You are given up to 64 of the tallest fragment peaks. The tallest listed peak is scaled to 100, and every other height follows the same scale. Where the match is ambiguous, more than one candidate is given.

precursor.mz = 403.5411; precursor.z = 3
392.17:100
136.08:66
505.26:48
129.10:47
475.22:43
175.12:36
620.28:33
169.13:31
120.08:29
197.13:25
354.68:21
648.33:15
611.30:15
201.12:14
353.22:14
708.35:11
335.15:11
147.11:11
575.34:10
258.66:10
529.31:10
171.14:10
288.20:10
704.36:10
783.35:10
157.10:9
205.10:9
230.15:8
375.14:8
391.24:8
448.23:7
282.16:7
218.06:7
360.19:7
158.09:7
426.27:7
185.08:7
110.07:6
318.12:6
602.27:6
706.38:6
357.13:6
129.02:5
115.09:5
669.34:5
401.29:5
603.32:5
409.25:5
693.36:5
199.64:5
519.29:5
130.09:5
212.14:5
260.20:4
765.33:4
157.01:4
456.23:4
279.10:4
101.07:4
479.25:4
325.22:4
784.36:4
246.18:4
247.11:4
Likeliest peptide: TKPVYDLGC[Carbamidomethyl]R
Posterior probability: 95%
Explained intensity: 56%; Bonds covered: 7 of 9; Protein match: PAS fold domain-containing protein (VC_A0190, Q9KMX6); Position in protein: 73-82; Taxon: Vibrio cholerae; Residues the ladder does not order: T1-K2, P3-V4
Peaks accounted for: imm(Y) 136.08; y1-NH3 158.09; internal-PV-CO 169.13; y1 175.12; internal-PV 197.13; b2-H2O 212.14; internal-GC[Carbamidomethyl] 218.06; b2 230.15; internal-YD 279.10; y2-NH3 318.12; internal-KPV 325.22; y2 335.15; internal-PVY 360.19; y3-NH3 375.14; y3 392.17; b4-NH3 409.25; b4 426.27; internal-PVYD 475.22; y4 505.26; y5 620.28; b6 704.36; y6-H2O 765.33; y6 783.35

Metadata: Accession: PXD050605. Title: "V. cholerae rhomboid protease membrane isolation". Species sampled: Vibrio cholerae O1 biovar El Tor str. N16961. The sample: strain: N16961; material: membrane fraction; fraction: gel band 10. The protease used was trypsin. MS used: Orbitrap Fusion Lumos.